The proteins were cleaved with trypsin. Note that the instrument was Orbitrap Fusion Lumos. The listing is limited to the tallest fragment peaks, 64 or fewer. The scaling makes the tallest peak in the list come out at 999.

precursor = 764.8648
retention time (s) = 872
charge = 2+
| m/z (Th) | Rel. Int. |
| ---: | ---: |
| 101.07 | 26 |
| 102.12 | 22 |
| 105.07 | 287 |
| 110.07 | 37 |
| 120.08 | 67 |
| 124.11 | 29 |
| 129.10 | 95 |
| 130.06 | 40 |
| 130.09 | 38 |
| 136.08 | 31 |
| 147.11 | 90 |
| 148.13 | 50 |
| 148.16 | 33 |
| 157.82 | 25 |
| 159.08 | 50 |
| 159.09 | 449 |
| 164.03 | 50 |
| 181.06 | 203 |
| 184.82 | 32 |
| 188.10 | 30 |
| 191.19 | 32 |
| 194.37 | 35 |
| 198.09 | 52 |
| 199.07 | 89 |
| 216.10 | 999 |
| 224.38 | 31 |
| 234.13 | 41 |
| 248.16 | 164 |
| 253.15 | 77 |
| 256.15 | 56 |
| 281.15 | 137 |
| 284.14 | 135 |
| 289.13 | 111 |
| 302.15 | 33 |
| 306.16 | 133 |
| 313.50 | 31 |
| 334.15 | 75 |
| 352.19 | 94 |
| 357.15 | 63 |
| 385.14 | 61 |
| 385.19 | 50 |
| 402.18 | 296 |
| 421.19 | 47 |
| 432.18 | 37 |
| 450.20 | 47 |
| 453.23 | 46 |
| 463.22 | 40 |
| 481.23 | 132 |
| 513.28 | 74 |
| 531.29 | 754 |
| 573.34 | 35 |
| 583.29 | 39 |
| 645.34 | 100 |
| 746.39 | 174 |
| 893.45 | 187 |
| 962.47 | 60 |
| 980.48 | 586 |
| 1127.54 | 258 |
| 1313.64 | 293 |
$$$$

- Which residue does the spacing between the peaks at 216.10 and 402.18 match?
  For a gap of 186.08, the match is tryptophan (W), with residue mass 186.08.

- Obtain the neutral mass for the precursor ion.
  With 1.00728 as the proton mass, (m/z − 1.00728) × 2 = 1527.715 Da.

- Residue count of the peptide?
  Number of residues: 12.

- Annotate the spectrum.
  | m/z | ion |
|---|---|
| 101.07 | immonium Q |
| 120.08 | immonium F |
| 129.10 | y1-18 |
| 130.09 | y1-17 |
| 147.11 | y1 |
| 159.09 | immonium W |
| 188.10 | a2 |
| 198.09 | b2-18 |
| 199.07 | b2-17 |
| 216.10 | b2 |
| 248.16 | y2 |
| 256.15 | int. PW-28 |
| 284.14 | int. PW |
| 306.16 | int. WF-28 |
| 334.15 | int. WF |
| 385.14 | b3-17 |
| 402.18 | b3 |
| 421.19 | int. WFS |
| 450.20 | int. SFTN |
| 513.28 | y4-18 |
| 531.29 | y4 |
| 645.34 | y5 |
| 746.39 | y6 |
| 893.45 | y7 |
| 962.47 | y8-18 |
| 980.48 | y8 |
| 1127.54 | y9 |
| 1313.64 | y10 |

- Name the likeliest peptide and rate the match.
  SQWFSFTNPWTK (0.99)